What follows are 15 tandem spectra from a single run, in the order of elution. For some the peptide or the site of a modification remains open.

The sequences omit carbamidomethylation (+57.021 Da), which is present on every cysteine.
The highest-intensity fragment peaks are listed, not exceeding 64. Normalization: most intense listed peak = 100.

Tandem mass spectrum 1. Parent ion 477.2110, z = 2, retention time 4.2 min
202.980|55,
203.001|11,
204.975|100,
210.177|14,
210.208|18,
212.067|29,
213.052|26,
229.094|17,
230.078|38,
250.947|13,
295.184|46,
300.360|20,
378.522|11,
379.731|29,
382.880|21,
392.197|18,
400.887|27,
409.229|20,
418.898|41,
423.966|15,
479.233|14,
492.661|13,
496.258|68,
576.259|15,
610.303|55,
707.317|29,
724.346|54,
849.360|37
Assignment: DNNNSNNR[Label:13C(6)] [99%]
Elemental formula: C27[13C]6H54N16O17
Protein: Heterogeneous nuclear ribonucleoprotein U-like protein 1 (HNRNPUL1, Q9BUJ2)
Peak labels:
* 212.067 = b2-H2O
* 213.052 = b2-NH3
* 229.094 = internal-NN
* 230.078 = b2
* 295.184 = y2
* 392.197 = y3-NH3
* 409.229 = y3
* 479.233 = y4-NH3
* 496.258 = y4
* 610.303 = y5
* 707.317 = y6-NH3
* 724.346 = y6

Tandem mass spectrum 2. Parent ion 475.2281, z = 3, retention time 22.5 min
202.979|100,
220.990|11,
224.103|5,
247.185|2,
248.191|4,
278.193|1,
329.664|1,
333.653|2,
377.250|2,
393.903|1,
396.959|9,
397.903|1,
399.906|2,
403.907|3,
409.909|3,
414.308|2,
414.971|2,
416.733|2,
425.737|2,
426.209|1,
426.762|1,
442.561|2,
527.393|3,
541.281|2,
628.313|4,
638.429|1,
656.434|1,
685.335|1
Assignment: SSR[Label:13C(6)]S[Phospho]S[Phospho]PELTR[Label:13C(6)]K[Label:2H(4)] [25%]; alternatively S[Phospho]SR[Label:13C(6)]SS[Phospho]PELTR[Label:13C(6)]K[Label:2H(4)] [20%]; alternatively SS[Phospho]R[Label:13C(6)]SS[Phospho]PELTR[Label:13C(6)]K[Label:2H(4)] [15%]; alternatively S[Phospho]SR[Label:13C(6)]S[Phospho]SPELTR[Label:13C(6)]K[Label:2H(4)] [5%]; alternatively another sequence or form [35%]
Peak labels for the leading candidate:
* 377.250 = y6++
* 414.308 = y3
* 442.561 = parent-H3PO4+++
* 527.393 = y4
* 638.429 = y5-H2O
* 656.434 = y5

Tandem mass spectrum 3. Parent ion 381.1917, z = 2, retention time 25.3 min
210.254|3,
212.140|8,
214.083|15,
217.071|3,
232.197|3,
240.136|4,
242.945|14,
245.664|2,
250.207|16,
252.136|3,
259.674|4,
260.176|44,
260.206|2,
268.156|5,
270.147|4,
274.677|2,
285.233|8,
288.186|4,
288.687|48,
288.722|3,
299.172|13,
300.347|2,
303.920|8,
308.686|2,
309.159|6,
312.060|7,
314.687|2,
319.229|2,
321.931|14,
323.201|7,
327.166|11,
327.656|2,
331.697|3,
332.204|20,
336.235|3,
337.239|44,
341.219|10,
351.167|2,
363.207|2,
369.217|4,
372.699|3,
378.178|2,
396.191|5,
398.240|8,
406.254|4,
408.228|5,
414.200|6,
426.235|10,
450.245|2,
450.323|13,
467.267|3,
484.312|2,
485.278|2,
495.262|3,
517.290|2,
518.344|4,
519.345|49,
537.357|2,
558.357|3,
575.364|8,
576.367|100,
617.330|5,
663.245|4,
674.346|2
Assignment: SGS[Phospho]ISVK[Label:2H(4)] [99%]
Elemental formula: C28H49[2H]4N8O14P
Protein: Arginine/serine-rich protein PNISR (PNISR, Q8TF01)
Peak labels:
* 214.083 = b3-H3PO4
* 232.197 = y2-H2O
* 250.207 = y2
* 260.176 = y5-H3PO4++
* 288.687 = y6-H3PO4++
* 312.060 = b3
* 319.229 = y3-H2O
* 327.166 = b4-H3PO4
* 332.204 = parent-H3PO4++
* 337.239 = y3
* 414.200 = b5-H3PO4
* 450.323 = y4
* 519.345 = y5-H3PO4
* 576.367 = y6-H3PO4
* 617.330 = y5
* 674.346 = y6

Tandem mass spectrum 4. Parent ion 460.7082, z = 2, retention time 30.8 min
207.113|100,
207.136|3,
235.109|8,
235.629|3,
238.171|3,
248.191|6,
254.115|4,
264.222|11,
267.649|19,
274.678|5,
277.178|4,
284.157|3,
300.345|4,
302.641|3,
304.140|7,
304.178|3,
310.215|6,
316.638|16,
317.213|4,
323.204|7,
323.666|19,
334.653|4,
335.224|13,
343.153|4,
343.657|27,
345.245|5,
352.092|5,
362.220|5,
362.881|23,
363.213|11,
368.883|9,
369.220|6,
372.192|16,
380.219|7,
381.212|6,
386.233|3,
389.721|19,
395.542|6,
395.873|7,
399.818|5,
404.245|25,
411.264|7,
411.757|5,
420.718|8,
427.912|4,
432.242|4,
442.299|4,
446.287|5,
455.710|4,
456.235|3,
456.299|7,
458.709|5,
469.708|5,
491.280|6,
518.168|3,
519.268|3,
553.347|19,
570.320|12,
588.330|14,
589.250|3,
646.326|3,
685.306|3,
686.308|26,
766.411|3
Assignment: SFPSS[Phospho]PSK[Label:2H(4)] [85%]; alternatively SFPS[Phospho]SPSK[Label:2H(4)] [10%]
Elemental formula: C37H54[2H]4N9O16P
Protein: Histone-lysine N-methyltransferase EHMT2 (EHMT2, Q96KQ7)
Peak labels for the leading candidate:
* 207.113 = a2
* 235.109 = b2
* 238.171 = y2
* 317.213 = y3-H2O
* 334.653 = y6-H2O++
* 335.224 = y3
* 343.657 = y6++
* 352.092 = internal-PSS[Phospho]
* 404.245 = y4-H3PO4
* 491.280 = y5-H3PO4
* 588.330 = y6-H3PO4
* 589.250 = y5
* 686.308 = y6

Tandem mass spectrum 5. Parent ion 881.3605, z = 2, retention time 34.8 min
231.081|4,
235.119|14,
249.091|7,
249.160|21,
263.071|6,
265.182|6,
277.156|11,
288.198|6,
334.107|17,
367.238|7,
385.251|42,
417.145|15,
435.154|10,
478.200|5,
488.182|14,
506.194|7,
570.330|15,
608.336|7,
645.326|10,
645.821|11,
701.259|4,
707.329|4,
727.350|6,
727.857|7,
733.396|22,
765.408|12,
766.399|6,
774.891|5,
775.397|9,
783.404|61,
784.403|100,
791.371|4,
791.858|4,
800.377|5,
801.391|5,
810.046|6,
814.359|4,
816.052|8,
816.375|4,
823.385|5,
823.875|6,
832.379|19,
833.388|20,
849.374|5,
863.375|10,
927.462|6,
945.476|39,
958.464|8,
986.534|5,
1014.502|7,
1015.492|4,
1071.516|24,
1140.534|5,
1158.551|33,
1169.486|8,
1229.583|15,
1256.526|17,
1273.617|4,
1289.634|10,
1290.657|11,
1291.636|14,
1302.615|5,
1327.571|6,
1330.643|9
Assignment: ADM[Oxidation]TASGS[Phospho]PDYGQPHK[Label:2H(4)] [99%]
Elemental formula: C69H101[2H]4N20O30PS
Protein: Friend leukemia integration 1 transcription factor (FLI1, Q01543)
Peak labels:
* 231.081 = internal-M[Oxidation]T-H2O
* 235.119 = internal-PH
* 249.091 = internal-M[Oxidation]T
* 263.071 = internal-DM[Oxidation]
* 288.198 = y2
* 334.107 = b3
* 367.238 = y3-H2O
* 385.251 = y3
* 417.145 = b4-H2O
* 435.154 = b4
* 478.200 = a5
* 488.182 = b5-H2O
* 506.194 = b5
* 570.330 = y5
* 733.396 = y6
* 832.379 = parent-H3PO4++
* 927.462 = y8-H2O
* 945.476 = y8
* 1014.502 = y9-H3PO4
* 1071.516 = y10-H3PO4
* 1158.551 = y11-H3PO4
* 1169.486 = y10
* 1229.583 = y12-H3PO4
* 1256.526 = y11
* 1327.571 = y12
* 1330.643 = y13-H3PO4

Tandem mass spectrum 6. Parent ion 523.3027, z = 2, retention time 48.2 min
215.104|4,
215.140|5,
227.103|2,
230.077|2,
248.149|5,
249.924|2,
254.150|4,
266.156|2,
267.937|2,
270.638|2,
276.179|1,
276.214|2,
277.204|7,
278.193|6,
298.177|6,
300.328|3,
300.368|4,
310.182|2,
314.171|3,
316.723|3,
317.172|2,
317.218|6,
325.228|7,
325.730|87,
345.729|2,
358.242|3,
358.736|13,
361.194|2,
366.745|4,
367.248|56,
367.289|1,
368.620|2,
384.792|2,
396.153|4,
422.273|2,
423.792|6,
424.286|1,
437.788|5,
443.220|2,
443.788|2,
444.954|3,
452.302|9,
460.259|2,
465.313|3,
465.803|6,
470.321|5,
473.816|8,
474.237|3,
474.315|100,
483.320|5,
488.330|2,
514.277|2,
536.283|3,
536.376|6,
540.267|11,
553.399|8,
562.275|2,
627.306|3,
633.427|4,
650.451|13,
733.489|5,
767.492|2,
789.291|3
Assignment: TLT[Phospho]PPLR[Label:13C(6)]R[Label:13C(6)] [99%]
Elemental formula: C30[13C]12H77N14O14P
Protein: Zinc finger CCCH domain-containing protein 13 (ZC3H13, Q5T200)
Peak labels:
* 215.140 = b2
* 276.214 = internal-LR[Label:13C(6)]
* 277.204 = y4++
* 298.177 = b3-H3PO4
* 317.218 = y5-NH3++
* 325.730 = y5++
* 367.248 = y6-H3PO4++
* 396.153 = b3
* 423.792 = y7-H3PO4++
* 470.321 = internal-PPLR[Label:13C(6)]
* 474.315 = parent-H3PO4++
* 536.376 = y4-NH3
* 553.399 = y4
* 633.427 = y5-NH3
* 650.451 = y5
* 733.489 = y6-H3PO4
* 767.492 = b7-H3PO4

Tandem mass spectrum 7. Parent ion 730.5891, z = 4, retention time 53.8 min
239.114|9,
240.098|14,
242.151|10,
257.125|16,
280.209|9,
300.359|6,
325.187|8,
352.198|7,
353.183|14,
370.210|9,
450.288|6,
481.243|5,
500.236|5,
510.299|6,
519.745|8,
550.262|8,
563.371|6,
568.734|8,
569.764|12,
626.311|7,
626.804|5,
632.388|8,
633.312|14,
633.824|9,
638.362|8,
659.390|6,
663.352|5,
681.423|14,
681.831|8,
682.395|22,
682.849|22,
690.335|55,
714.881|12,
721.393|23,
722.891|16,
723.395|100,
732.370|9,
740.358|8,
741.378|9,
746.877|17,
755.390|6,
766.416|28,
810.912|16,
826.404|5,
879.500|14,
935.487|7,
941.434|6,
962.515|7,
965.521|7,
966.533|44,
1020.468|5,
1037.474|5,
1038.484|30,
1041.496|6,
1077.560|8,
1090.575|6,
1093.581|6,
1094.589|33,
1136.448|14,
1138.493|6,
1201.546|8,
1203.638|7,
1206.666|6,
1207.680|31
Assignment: AGIPQHHPPMAQNLQYPDDS[Phospho]DDEK[Label:2H(4)]K[Label:2H(4)] [90%]
Elemental formula: C121H176[2H]8N35O45PS
Protein: Nectin-1 (NECTIN1, Q15223)
Peak labels:
* 242.151 = b3
* 500.236 = internal-PQHH
* 510.299 = y4-NH3
* 519.745 = y9-H3PO4++
* 568.734 = y9++
* 633.312 = b12++
* 681.831 = b13-NH3++
* 690.335 = b13++
* 741.378 = b7
* 746.877 = b14++
* 810.912 = b15++
* 826.404 = y7-H3PO4
* 935.487 = b9
* 941.434 = y8-H3PO4
* 1038.484 = y9-H3PO4
* 1136.448 = y9
* 1201.546 = y10-H3PO4

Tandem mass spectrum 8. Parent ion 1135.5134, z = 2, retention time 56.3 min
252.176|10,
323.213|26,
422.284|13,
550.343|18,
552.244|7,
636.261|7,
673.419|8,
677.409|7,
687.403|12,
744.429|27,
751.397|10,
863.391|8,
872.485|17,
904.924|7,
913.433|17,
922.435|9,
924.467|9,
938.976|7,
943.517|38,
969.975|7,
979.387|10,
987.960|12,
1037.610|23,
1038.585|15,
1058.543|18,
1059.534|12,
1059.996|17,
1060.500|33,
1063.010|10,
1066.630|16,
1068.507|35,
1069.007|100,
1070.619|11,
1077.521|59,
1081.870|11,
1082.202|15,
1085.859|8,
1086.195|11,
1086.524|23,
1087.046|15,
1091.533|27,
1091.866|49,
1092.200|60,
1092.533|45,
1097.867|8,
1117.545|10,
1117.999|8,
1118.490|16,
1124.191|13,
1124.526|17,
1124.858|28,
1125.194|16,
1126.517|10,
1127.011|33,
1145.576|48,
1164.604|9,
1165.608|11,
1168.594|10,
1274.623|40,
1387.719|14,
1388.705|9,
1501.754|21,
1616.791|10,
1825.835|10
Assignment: QSLS[Phospho]SADNLESDAQGHQVAAR[Label:13C(6)] [60%]; alternatively QSLSS[Phospho]ADNLESDAQGHQVAAR[Label:13C(6)] [30%]; alternatively QS[Phospho]LSSADNLESDAQGHQVAAR[Label:13C(6)] [10%]
Protein: Brefeldin A-inhibited guanine nucleotide-exchange protein 2 (ARFGEF2, Q9Y6D5)
Peak labels for the leading candidate:
* 252.176 = y2
* 323.213 = y3
* 422.284 = y4
* 550.343 = y5
* 687.403 = y6
* 744.429 = y7
* 872.485 = y8
* 922.435 = y18-H3PO4++
* 943.517 = y9
* 979.387 = b9-NH3
* 1058.543 = y10
* 1086.524 = parent-H3PO4++
* 1126.517 = parent-H2O++
* 1127.011 = parent-NH3++
* 1145.576 = y11
* 1274.623 = y12
* 1387.719 = y13
* 1501.754 = y14
* 1616.791 = y15

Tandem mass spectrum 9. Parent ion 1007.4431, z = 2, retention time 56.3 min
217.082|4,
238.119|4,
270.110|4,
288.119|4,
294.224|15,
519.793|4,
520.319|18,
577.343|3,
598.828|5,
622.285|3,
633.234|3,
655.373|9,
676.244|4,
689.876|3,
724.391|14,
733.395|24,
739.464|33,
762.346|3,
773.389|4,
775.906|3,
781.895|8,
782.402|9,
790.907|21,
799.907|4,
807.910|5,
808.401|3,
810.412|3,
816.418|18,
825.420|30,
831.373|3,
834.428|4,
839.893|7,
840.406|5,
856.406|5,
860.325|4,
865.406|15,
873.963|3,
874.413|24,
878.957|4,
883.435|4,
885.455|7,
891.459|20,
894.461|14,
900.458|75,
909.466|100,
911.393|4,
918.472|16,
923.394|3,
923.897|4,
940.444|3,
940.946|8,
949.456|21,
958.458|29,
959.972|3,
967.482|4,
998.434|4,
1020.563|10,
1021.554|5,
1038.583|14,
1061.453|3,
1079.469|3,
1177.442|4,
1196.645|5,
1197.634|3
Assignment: APS[Phospho]DSS[Phospho]LGTPSDGR[Label:13C(6)]PELR[Label:13C(6)] [90%]; alternatively APS[Phospho]DS[Phospho]SLGTPSDGR[Label:13C(6)]PELR[Label:13C(6)] [5%]
Elemental formula: C63[13C]12H126N24O36P2
Protein: Cdc42-interacting protein 4 (TRIP10, Q15642)
Peak labels for the leading candidate:
* 238.119 = b3-H3PO4
* 294.224 = y2
* 519.793 = y9++
* 520.319 = y4
* 598.828 = y11++
* 655.373 = y12++
* 689.876 = y13-H3PO4++
* 733.395 = y14-H3PO4++
* 739.464 = y6
* 773.389 = y14-H2O++
* 790.907 = y15-H3PO4++
* 839.893 = y15++
* 874.413 = y16-H3PO4++
* 923.394 = y16++
* 923.897 = y16++ iso1
* 958.458 = parent-H3PO4++
* 998.434 = parent-H2O++
* 1020.563 = y9-H2O
* 1021.554 = y9-NH3
* 1038.583 = y9
* 1177.442 = b12-H3PO4
* 1196.645 = y11

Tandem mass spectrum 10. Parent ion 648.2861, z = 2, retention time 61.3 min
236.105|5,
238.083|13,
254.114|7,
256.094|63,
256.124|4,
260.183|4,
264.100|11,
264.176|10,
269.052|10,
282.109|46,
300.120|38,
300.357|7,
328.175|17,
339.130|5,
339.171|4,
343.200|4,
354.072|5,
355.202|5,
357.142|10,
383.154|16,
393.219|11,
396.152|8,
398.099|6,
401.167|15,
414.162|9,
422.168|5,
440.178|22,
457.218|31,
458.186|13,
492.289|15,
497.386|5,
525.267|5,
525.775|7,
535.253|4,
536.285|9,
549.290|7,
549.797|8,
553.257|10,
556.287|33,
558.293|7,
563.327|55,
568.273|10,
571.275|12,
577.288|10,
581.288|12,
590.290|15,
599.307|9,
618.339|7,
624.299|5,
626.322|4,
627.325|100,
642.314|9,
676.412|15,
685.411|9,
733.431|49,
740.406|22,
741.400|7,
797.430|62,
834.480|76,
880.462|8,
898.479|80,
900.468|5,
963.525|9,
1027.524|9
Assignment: S[Phospho]TETGIAVEM[Oxidation]R[Label:13C(6)] [65%]; alternatively ST[Phospho]ETGIAVEM[Oxidation]R[Label:13C(6)] [25%]; alternatively S[Phospho]TETGLAVEM[Oxidation]R[Label:13C(6)] [5%]
Peak labels for the leading candidate:
* 264.176 = y2-CH4SO
* 269.052 = b2
* 300.120 = b3-H3PO4
* 328.175 = y2
* 343.200 = internal-TGIA
* 393.219 = y3-CH4SO
* 398.099 = b3
* 401.167 = b4-H3PO4
* 457.218 = y3
* 458.186 = b5-H3PO4
* 492.289 = y4-CH4SO
* 556.287 = y4
* 563.327 = y5-CH4SO
* 571.275 = b6-H3PO4
* 627.325 = y5
* 642.314 = b7-H3PO4
* 676.412 = y6-CH4SO
* 733.431 = y7-CH4SO
* 740.406 = y6
* 797.430 = y7
* 834.480 = y8-CH4SO
* 880.462 = y8-H2O
* 898.479 = y8
* 963.525 = y9-CH4SO
* 1027.524 = y9

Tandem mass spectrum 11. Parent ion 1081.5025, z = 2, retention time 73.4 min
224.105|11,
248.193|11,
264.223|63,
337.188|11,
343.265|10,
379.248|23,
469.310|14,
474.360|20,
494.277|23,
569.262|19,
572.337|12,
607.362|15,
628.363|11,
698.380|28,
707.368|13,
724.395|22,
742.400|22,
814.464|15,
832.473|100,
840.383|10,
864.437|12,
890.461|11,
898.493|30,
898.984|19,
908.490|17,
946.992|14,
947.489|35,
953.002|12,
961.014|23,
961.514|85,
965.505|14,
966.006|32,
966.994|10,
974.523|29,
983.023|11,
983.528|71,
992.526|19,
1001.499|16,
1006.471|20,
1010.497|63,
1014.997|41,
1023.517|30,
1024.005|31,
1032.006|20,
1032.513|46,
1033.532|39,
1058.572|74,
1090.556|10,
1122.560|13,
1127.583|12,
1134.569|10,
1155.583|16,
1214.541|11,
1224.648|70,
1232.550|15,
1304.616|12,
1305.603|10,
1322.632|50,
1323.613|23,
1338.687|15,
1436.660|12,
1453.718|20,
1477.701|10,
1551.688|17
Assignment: TS[Phospho]PLK[Label:2H(4)]DNPS[Phospho]PEPQLDDIK[Label:2H(4)] [65%]; alternatively T[Phospho]SPLK[Label:2H(4)]DNPS[Phospho]PEPQLDDIK[Label:2H(4)] [35%]
Protein: ELL-associated factor 1 (EAF1, Q96JC9)
Peak labels for the leading candidate:
* 264.223 = y2
* 343.265 = internal-PLK[Label:2H(4)]
* 379.248 = y3
* 494.277 = y4
* 569.262 = internal-PQLDD
* 572.337 = internal-PLK[Label:2H(4)]DN
* 607.362 = y5
* 628.363 = b6-H3PO4
* 742.400 = b7-H3PO4
* 814.464 = y7-H2O
* 832.473 = y7
* 840.383 = b7
* 898.493 = y16-H3PO4++
* 947.489 = y16++
* 961.514 = y8
* 1006.471 = b9-H3PO4
* 1032.513 = parent-H3PO4++
* 1058.572 = y9
* 1127.583 = y10-H3PO4
* 1224.648 = y11-H3PO4
* 1232.550 = b11-H3PO4
* 1304.616 = y11-H2O
* 1305.603 = y11-NH3
* 1322.632 = y11
* 1338.687 = y12-H3PO4
* 1436.660 = y12
* 1453.718 = y13-H3PO4
* 1551.688 = y13

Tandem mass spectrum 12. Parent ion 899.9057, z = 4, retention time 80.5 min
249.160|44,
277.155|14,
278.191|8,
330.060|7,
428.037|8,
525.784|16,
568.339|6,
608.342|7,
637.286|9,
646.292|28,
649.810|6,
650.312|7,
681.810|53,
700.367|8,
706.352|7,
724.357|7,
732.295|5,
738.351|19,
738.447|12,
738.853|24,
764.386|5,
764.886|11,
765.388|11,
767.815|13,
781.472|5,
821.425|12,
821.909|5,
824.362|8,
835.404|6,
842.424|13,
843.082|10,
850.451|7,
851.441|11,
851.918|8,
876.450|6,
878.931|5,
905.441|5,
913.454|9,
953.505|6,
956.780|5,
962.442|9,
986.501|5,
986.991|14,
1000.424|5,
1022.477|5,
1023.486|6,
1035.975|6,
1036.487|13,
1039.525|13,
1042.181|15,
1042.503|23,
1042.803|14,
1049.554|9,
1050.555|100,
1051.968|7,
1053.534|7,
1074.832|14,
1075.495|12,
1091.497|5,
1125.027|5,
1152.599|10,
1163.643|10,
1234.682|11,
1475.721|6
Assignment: LYSAVK[Label:2H(4)]EDELM[Oxidation]EFS[Phospho]DLES[Phospho]DSEEK[Label:2H(4)]PCAK[Label:2H(4)]PR[Label:13C(6)] [85%]; alternatively LYSAVK[Label:2H(4)]EDELM[Oxidation]EFS[Phospho]DLESDS[Phospho]EEK[Label:2H(4)]PCAK[Label:2H(4)]PR[Label:13C(6)] [5%]
Elemental formula: C139[13C]6H218[2H]12N36O61P2S2
Protein: Chromodomain-helicase-DNA-binding protein 7 (CHD7, Q9P2D1)
Peak labels for the leading candidate:
* 249.160 = a2
* 277.155 = b2
* 278.191 = y2
* 608.342 = y10++
* 700.367 = y12-H3PO4++
* 738.447 = y6
* 764.886 = y13-H3PO4++
* 765.388 = y13-H3PO4++ iso1
* 821.425 = y14-H3PO4++
* 878.931 = y15-H3PO4++
* 962.442 = y16-H3PO4++
* 1035.975 = y17-H3PO4++
* 1039.525 = b9
* 1152.599 = b10

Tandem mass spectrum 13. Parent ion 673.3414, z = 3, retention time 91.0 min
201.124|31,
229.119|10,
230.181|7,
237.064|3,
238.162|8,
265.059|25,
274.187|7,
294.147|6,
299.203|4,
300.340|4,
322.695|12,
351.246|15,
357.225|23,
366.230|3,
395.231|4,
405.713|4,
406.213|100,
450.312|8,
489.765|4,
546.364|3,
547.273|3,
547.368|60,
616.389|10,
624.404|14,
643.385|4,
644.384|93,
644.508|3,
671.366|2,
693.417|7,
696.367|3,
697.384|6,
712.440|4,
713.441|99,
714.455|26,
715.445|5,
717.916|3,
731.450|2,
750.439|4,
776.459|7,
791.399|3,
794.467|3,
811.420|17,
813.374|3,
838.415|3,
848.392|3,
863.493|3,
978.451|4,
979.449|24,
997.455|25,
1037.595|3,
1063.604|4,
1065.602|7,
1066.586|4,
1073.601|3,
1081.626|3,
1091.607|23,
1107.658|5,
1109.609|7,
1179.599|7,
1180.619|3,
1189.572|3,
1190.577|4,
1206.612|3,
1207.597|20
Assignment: DLS[Phospho]TSPK[Label:2H(4)]PSPIPS[Phospho]PVLGR[Label:13C(6)] [60%]; alternatively DLST[Phospho]SPK[Label:2H(4)]PSPIPS[Phospho]PVLGR[Label:13C(6)] [30%]; alternatively DLSTS[Phospho]PK[Label:2H(4)]PSPIPS[Phospho]PVLGR[Label:13C(6)] [10%]
Protein: EH domain-binding protein 1 (EHBP1, Q8NDI1)
Peak labels for the leading candidate:
* 201.124 = a2
* 229.119 = b2
* 230.181 = internal-PK[Label:2H(4)]
* 237.064 = internal-PS[Phospho]-CO
* 238.162 = y2
* 265.059 = internal-PS[Phospho]
* 274.187 = y5++
* 351.246 = y3
* 357.225 = y7-H3PO4++
* 395.231 = internal-PSPI
* 406.213 = y7++
* 450.312 = y4
* 547.368 = y5
* 616.389 = y6-H3PO4
* 624.404 = internal-PK[Label:2H(4)]PSPI
* 712.440 = y14-H3PO4++
* 713.441 = y7-H3PO4
* 717.916 = y13++
* 811.420 = y7
* 813.374 = b7
* 979.449 = b9-H2O
* 997.455 = b9
* 1107.658 = y11-H3PO4
* 1109.609 = b11-H3PO4
* 1179.599 = a11
* 1190.577 = b11-NH3
* 1207.597 = b11

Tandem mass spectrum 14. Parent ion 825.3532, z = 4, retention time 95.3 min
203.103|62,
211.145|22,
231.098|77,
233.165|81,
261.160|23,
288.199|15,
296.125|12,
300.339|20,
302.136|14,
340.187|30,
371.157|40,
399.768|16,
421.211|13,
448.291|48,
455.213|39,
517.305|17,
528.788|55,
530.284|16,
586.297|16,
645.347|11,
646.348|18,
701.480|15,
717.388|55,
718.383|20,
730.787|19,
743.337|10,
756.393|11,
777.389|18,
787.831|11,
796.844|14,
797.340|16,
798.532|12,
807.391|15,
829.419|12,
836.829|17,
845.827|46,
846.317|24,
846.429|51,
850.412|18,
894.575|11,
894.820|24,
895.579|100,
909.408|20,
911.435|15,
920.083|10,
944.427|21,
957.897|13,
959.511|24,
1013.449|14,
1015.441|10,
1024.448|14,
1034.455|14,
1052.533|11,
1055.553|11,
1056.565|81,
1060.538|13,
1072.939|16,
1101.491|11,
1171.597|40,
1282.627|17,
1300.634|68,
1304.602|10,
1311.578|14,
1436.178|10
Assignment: TEAS[Phospho]PESM[Oxidation]LS[Phospho]PSHGSNPIEDPLEAETQHK[Label:2H(4)] [50%]; alternatively TEAS[Phospho]PESM[Oxidation]LSPS[Phospho]HGSNPIEDPLEAETQHK[Label:2H(4)] [10%]; alternatively TEAS[Phospho]PES[Phospho]M[Oxidation]LSPSHGSNPIEDPLEAETQHK[Label:2H(4)] [10%]; alternatively TEAS[Phospho]PESM[Oxidation]LSPSHGS[Phospho]NPIEDPLEAETQHK[Label:2H(4)] [5%]; alternatively another sequence or form [25%]
Peak labels for the leading candidate:
* 203.103 = a2
* 211.145 = internal-PI
* 231.098 = b2
* 288.199 = y2
* 302.136 = b3
* 340.187 = internal-PIE
* 371.157 = b4-H3PO4
* 455.213 = internal-PIED
* 517.305 = y4
* 528.788 = y9++
* 586.297 = y10++
* 646.348 = y5
* 717.388 = y6
* 845.827 = b16-H3PO4++
* 846.429 = y7
* 894.820 = b16++
* 959.511 = y8
* 1056.565 = y9
* 1072.939 = b20-H3PO4++
* 1171.597 = y10
* 1282.627 = y11-H2O
* 1300.634 = y11

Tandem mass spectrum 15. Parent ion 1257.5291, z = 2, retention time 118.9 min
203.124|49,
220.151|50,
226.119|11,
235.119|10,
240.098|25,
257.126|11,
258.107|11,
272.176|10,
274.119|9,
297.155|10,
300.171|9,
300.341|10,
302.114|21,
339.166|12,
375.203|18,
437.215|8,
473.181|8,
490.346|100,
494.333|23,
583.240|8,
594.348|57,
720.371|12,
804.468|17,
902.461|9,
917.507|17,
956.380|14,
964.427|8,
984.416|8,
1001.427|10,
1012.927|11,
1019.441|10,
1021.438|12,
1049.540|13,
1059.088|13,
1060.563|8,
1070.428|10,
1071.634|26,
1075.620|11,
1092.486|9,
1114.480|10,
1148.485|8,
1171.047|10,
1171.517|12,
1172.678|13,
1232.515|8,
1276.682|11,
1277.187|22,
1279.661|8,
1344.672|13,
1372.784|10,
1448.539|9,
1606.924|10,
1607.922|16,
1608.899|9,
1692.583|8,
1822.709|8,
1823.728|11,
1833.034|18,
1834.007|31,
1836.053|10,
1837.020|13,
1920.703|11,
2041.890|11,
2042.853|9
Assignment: GR[Label:13C(6)]PPPT[Phospho]PLFGDDDDDDDIDWLG [90%]
Elemental formula: C100[13C]6H151N26O43P
Protein: FK506-binding protein 15 (FKBP15, Q5T1M5)
Peak labels:
* 203.124 = b2-NH3
* 220.151 = b2
* 300.171 = b3-NH3
* 375.203 = y3
* 473.181 = internal-PPPT[Phospho]
* 594.348 = b6-H3PO4
* 804.468 = b8-H3PO4
* 902.461 = b8
* 956.380 = b17++
* 1012.927 = b18++
* 1021.438 = b19-H3PO4++
* 1049.540 = b9
* 1070.428 = b19++
* 1114.480 = b20-H3PO4++
* 1822.709 = y16
* 2041.890 = b19-H3PO4

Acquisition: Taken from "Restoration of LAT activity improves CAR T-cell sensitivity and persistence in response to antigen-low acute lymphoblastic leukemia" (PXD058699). Species of origin: Homo sapiens. The sample: strain: Jurkat (CD22BBz CAR clone) co-incubated with NALM6; material: cells; time: 15 min co-incubation; extract: phosphopeptides (TiO2 and Fe-NTA enrichment); fraction: high pH fraction 11. The sample was digested using trypsin. The spectra come from Q Exactive HF-X, and fragmentation was by HCD.